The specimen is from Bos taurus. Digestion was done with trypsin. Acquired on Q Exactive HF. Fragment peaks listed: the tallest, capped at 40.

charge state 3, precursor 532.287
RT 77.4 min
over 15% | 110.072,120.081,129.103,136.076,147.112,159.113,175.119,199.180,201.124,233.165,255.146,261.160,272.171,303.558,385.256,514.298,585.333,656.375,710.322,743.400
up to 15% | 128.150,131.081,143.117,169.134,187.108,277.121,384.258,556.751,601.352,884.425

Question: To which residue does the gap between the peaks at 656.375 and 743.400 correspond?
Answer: gap=87.025; residue=serine (S); residue mass=87.032

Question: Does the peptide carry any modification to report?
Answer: The answer is no.

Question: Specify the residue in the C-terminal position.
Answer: Arginine [R].

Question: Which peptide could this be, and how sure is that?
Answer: FLEFTTLSAAELPR
Match confidence: confident

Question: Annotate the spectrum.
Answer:
- 175.119: y1
- 272.171: y2
- 385.256: y3
- 514.298: y4
- 585.333: y5
- 656.375: y6
- 743.400: y7
- 261.160: b2
- 255.146: y2-NH3
- 233.165: a2
- 201.124: int(LS)
- 120.081: F immonium